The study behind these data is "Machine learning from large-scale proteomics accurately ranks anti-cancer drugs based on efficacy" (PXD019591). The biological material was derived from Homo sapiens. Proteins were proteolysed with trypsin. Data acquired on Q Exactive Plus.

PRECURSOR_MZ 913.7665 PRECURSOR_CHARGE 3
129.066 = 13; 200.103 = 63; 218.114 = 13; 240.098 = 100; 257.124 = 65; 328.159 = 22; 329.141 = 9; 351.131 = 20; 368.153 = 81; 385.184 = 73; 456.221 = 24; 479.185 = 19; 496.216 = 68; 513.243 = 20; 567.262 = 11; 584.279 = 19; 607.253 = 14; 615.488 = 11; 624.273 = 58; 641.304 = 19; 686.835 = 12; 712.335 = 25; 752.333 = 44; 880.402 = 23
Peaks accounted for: 129.066 internal GA, 240.098 b2-NH3, 257.124 b2, 368.153 b3-NH3, 385.184 b3, 496.216 b4-NH3, 513.243 b4, 624.273 b5-NH3, 641.304 b5, 752.333 b6-NH3, 880.402 b7-NH3
Sequences that fit:
#1 QQQQQQQGAVGHGYYM[Oxidation]AGGTSQKSR [weak]
Observed mass: 2738.278 Da